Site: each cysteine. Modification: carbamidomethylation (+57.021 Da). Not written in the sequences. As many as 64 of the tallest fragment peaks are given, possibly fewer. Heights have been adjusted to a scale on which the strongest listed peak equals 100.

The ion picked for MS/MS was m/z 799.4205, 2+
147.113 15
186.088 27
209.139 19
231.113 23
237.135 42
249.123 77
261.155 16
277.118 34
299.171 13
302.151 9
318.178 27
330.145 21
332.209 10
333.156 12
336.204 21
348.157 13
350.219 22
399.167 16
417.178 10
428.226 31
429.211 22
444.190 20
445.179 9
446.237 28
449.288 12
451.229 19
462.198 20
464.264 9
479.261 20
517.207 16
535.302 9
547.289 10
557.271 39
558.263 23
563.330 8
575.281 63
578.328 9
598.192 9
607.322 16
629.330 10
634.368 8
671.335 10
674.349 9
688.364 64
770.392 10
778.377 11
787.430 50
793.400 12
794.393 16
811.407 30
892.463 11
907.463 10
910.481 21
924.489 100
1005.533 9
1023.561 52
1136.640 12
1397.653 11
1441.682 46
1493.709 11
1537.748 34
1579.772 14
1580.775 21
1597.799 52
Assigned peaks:
147.113: y1
186.088: internal AN
209.139: internal VH-CO
237.135: internal VH
249.123: a2
261.155: y2
277.118: b2
299.171: internal ANL
318.178: y3
330.145: b3-H2O
333.156: internal FAN
336.204: internal VHV
348.157: b3
350.219: internal LVH
428.226: y4-H2O
429.211: y4-NH3
444.190: b4-H2O
446.237: y4
449.288: internal LVHV
462.198: b4
464.264: internal NLVH
479.261: internal HVIE
547.289: a5
557.271: b5-H2O
575.281: b5
671.335: y6-NH3
674.349: b6
688.364: y6
787.430: y7
793.400: b7-H2O
811.407: b7
892.463: b8-H2O
907.463: y8-NH3
910.481: b8
924.489: y8
1023.561: b9
1136.640: y10
Peptide call: EFANLVHVIEQGNK (very high)
PTMs: none
Molecular formula: C71H112N20O22
Monoisotopic mass: 1596.8260 Da
Precursor error: +0.3 ppm
Bonds covered: 12 of 13

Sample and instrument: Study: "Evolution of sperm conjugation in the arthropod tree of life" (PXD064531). The sample: organism: Cuerna striata; material: spermatostyles (pooled from several males); extract: SDS-PAGE gel slice, in-gel tryptic digest; fraction: gel slice 2. The sample was digested using trypsin. Spectra were acquired on Orbitrap Fusion Lumos.